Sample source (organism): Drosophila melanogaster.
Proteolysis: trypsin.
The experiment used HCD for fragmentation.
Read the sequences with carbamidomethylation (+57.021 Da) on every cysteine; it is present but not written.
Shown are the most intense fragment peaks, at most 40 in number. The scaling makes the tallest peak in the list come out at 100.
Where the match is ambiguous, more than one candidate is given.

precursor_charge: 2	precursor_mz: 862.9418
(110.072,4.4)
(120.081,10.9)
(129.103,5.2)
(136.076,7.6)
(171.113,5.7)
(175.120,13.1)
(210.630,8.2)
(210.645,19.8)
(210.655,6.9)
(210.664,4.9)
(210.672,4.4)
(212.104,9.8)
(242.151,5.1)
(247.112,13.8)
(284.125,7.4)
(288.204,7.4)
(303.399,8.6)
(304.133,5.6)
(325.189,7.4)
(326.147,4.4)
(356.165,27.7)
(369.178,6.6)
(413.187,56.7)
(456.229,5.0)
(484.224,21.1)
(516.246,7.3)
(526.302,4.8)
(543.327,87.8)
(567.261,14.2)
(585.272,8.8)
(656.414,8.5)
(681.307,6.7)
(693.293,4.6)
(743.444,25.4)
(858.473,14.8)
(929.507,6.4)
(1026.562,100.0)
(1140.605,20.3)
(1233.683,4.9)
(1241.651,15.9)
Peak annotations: 175.120: y1, 288.204: y2, 543.327: y5, 656.414: y6, 743.444: y7, 858.473: y8, 929.507: y9, 1026.562: y10, 1140.605: y11, 1241.651: y12, 356.165: b3, 413.187: b4, 484.224: b5, 585.272: b6, 526.302: y5-NH3, 567.261: b6-H2O, 681.307: b7-H2O, 456.229: a5, 171.113: internal LG, 212.104: internal NP, 242.151: internal LGA, 284.125: internal PAD
Candidate sequences:
1. (pyro)-QMLGATNPADSLPGTIR (99%)
Modifications: cyclisation to pyroglutamate on the N-terminus
Calculated mass: 1723.8563 Da
Bond coverage: 12 of 16
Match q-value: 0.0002
From protein: Nucleoside diphosphate kinase (awd, P08879)
Residues: 90-106
Organism: Drosophila melanogaster
Residues whose order the peaks leave open: Q1-L3, P13-T15